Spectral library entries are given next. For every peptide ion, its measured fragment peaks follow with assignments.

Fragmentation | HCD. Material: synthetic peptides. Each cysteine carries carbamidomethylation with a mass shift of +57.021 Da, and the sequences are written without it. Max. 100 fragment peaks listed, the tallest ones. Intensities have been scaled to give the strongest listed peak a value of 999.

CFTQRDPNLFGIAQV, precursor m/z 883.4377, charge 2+
101.071	30	Imm-Q
120.081	79	Imm-F
129.102	32	?
143.118	40	internal GI-CO
171.113	51	internal GI
183.077	100	?
183.112	37	?
185.128	38	internal IA
200.103	649	internal AQ
228.134	376	y2-H2O
229.118	366	y2-NH3
242.151	76	internal GIA
246.145	417	y2
259.178	38	?
280.111	122	a2
290.185	32	?
300.156	224	y3-NH3
308.106	102	b2
313.188	55	internal IAQ
317.182	379	y3
370.208	136	internal GIAQ
389.219	55	internal FGIA
409.155	52	b3
430.268	39	y4
487.291	104	y5
501.221	40	b8-H2O^2
501.709	27	b8-NH3^2
510.222	190	b8^2
517.276	70	?
552.766	156	?
557.759	50	b9-H2O^2
558.253	83	b9-NH3^2
566.764	288	b9^2
586.772	32	?
595.274	127	?
600.794	37	?
612.270	69	?
617.787	28	?
623.296	37	?
626.302	57	?
631.293	48	b10-H2O^2
631.788	56	b10-NH3^2
634.354	145	y6
640.298	205	b10^2
642.360	38	internal PNLFGI
646.299	74	?
651.806	58	?
654.814	121	?
657.355	48	?
659.804	166	b11-H2O^2
660.296	362	b11-NH3^2
668.809	999	b11^2
674.833	31	?
687.336	34	?
693.313	126	b5
702.351	28	?
702.845	46	?
703.346	52	?
704.328	77	?
707.352	28	?
711.352	240	?
716.346	75	b12-H2O^2
716.843	116	b12-NH3^2
725.350	299	b12^2
746.863	32	?
751.867	85	b13-H2O^2
752.359	89	b13-NH3^2
757.387	32	?
760.871	175	b13^2
768.365	31	?
808.341	258	b6
809.335	75	?
816.389	45	b14-NH3^2
824.906	35	b14^2
825.407	55	b14^2 M+1
841.458	28	?
855.416	33	?
865.445	30	?
865.920	28	?
873.955	56	?
874.437	97	precursor-H2O^2
874.938	144	precursor-H2O^2 M+1
958.540	40	y9
972.506	28	?
1019.435	186	b8
1104.529	131	a9
1132.522	493	b9
1229.660	58	y11
1251.605	64	?
1262.566	29	b10-NH3
1279.591	605	b10
1319.604	37	?
1336.607	394	b11
1357.722	27	y12
1421.703	174	a12
1432.680	31	b12-NH3
1449.696	608	b12
1458.748	49	?
1492.715	84	?
1520.730	478	b13
Estimated confidence: very strong

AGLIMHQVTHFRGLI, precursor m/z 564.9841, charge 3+
110.071	829	Imm-H
120.066	161	?
120.081	320	Imm-F
129.066	164	b2
129.102	342	?
130.064	119	?
132.102	172	y1
136.076	148	?
143.118	225	internal GL-CO
155.092	134	?
156.075	72	?
157.133	94	?
159.092	156	?
166.060	86	?
169.133	156	?
171.076	87	?
171.113	171	internal GL
173.129	140	internal VT-CO
179.047	109	?
183.149	170	?
187.108	83	?
189.087	201	?
197.128	127	?
199.181	269	?
200.138	69	internal QV-CO
201.122	103	internal VT
207.097	185	?
211.144	103	?
217.137	184	?
227.175	129	y2-H2O
228.133	76	internal QV
229.153	80	?
233.164	74	?
241.110	137	internal MH-CO
242.150	614	b3
249.097	94	?
252.079	122	?
261.158	67	?
266.124	337	internal HQ
269.106	690	internal MH
284.195	150	y3-H2O
327.238	125	a4
347.183	85	?
352.198	76	?
355.235	69	b4
365.195	89	internal HQV
371.721	80	y6^2
382.190	219	internal IMH
397.165	358	internal MHQ
403.227	101	?
409.218	72	?
411.739	87	?
422.246	77	y7^2
446.910	105	?
458.309	159	y4
484.601	75	y12^3
496.237	75	internal MHQV
510.254	154	?
522.296	74	y13^3
524.794	76	?
526.808	142	y9-H2O^2
527.297	215	y9-NH3^2
535.807	101	y9^2
538.793	79	?
547.788	149	?
586.822	151	?
587.320	160	?
595.332	100	y10-H2O^2
595.825	106	y10-NH3^2
596.304	77	?
598.264	74	?
604.338	999	y10^2
605.377	562	y5
609.317	84	b11-H2O^2
613.819	77	?
623.338	96	b6
652.354	114	?
652.843	69	?
660.853	86	y11-H2O^2
661.353	187	?
669.859	639	y11^2
709.399	85	?
717.887	72	y12-NH3^2
726.401	333	y12^2
742.436	478	y6
751.409	118	?
782.946	85	y13^2
783.456	114	?
794.470	75	?
811.456	151	y14^2
822.469	163	?
843.483	832	y7
911.517	87	?
922.533	79	?
942.552	793	y8
1030.594	70	?
1052.609	73	y9-H2O
1053.595	150	?
1070.610	845	y9
1207.669	130	y10
Estimated confidence: very strong

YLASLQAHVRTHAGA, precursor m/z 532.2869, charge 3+
120.066	13	?
136.076	149	Imm-Y
249.160	305	a2
277.155	140	b2
348.192	17	b3
477.931	10	y14^3
515.767	10	y10-NH3^2
524.276	26	y10^2
526.612	35	precursor-NH3^3
551.299	22	?
580.819	39	y11^2
586.818	28	?
612.324	16	y6
615.330	17	y12-H2O^2
624.334	149	y12^2
625.801	25	?
650.848	27	y13-H2O^2
651.345	32	y13-NH3^2
659.853	999	y13^2
668.345	12	?
682.342	50	?
707.382	11	?
711.390	11	y7
716.395	123	y14^2
738.886	23	?
848.456	14	y8
Estimated confidence: very strong